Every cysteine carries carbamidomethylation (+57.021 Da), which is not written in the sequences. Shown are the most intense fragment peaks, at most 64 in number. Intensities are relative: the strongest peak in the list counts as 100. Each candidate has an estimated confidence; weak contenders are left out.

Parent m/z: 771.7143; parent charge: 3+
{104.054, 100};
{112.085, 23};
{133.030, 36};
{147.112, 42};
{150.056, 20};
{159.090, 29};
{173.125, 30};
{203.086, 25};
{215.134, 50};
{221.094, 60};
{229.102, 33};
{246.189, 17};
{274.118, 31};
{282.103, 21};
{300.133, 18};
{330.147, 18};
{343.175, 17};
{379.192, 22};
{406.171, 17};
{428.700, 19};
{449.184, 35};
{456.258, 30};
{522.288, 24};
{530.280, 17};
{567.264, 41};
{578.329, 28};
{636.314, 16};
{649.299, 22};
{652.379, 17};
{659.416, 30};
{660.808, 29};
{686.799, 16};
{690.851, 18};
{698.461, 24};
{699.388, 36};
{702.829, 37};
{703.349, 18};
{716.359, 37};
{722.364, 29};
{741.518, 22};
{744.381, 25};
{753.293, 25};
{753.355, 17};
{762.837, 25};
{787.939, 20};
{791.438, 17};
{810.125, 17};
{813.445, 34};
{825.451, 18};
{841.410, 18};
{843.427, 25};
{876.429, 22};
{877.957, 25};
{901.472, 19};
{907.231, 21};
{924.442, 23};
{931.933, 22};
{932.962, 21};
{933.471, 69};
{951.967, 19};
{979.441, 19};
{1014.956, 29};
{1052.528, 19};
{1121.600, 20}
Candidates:
1. LEDSLWVSLTDQHVQLPMAM 60%
Measured neutral mass: 2312.121 Da
Ions assigned: 150.056 -> y1+, 221.094 -> y2+, 449.184 -> y4+, 843.427 -> b7+, 876.429 -> b15++, 932.962 -> b16++, 924.442 -> b16-NH3++, 215.134 -> a2+, 104.054 -> imm(M), 159.090 -> imm(W)

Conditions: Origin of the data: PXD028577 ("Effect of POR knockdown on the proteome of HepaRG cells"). The biological material was derived from Homo sapiens. Proteomic effects of CRISPR/Cas9-mediated POR knockdown in the human hepatic cell line HepaRG were studied. Two independent POR knockdown lines were compared with a vector control line using label-free LC-MS/MS, with three biological replicates each. The sample: strain: HepaRG; material: differentiated HepaRG cells; genotype: vector control. Proteolysis was carried out with trypsin. These spectra were measured on 6550 iFunnel Q-TOF LC/MS.